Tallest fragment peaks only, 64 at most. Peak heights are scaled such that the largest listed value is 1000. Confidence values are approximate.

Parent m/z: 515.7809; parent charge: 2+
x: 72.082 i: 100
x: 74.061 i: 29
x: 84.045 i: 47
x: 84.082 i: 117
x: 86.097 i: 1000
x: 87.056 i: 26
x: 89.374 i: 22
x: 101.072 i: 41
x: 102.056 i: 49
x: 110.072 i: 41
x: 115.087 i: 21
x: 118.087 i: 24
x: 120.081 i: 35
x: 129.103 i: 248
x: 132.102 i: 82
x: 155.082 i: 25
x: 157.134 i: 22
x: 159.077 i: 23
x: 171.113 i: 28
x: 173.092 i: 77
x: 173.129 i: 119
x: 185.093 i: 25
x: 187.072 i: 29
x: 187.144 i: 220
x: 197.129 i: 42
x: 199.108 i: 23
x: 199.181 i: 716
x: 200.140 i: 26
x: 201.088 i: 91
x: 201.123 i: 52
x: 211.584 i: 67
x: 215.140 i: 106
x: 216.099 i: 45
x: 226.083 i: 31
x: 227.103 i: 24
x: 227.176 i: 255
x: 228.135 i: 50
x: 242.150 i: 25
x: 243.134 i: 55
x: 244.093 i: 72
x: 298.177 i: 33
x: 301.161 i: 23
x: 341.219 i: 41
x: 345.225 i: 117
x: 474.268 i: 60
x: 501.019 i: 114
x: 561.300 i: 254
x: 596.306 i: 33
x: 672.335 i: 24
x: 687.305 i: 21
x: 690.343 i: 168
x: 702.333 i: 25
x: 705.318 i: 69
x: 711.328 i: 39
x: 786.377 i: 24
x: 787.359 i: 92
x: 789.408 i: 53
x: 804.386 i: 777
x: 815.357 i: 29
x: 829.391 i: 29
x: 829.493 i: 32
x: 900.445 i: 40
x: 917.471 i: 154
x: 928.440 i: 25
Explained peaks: y1 +V = 118.087; y3 +AR = 345.225; y4 +E = 474.268; y5 +S = 561.300; y6 +E = 690.343; y7 +N = 804.386; y8 +L = 917.471; b2 +IL = 227.176; b3 +N = 341.219; y6-H2O = 672.335; y7-H2O = 786.377; y7-NH3 = 787.359; y8-NH3 = 900.445; a2 = 199.181; internal-EA-CO = 173.092; internal-LN-CO = 200.140; internal-EA = 201.088; internal-NE-CO = 216.099; internal-NE-H2O = 226.083; internal-LN = 228.135; internal-NE = 244.093; imm V = 72.082; imm E-H2O = 84.045; imm L/I = 86.097; imm N = 87.056; imm E = 102.056
Peptide: ILNESEARV
Conf.: near certain, 99%
Other contenders: none close
Mods: none | Molecular formula: C43H75N13O16 | Explained intensity: 68% | Precursor neutral mass: 1029.547 Da | Order taken from the database: A7-R8

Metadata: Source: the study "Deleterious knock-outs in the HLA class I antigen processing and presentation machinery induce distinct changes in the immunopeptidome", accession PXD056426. Sample from Homo sapiens. Recorded for this sample: strain: HAP1; material: cultured cells; extract: HLA class I immunopeptides (W6/32 immunoprecipitation). Undigested sample; no protease applied. Acquisition details: instrument Q Exactive HF, fragmentation HCD.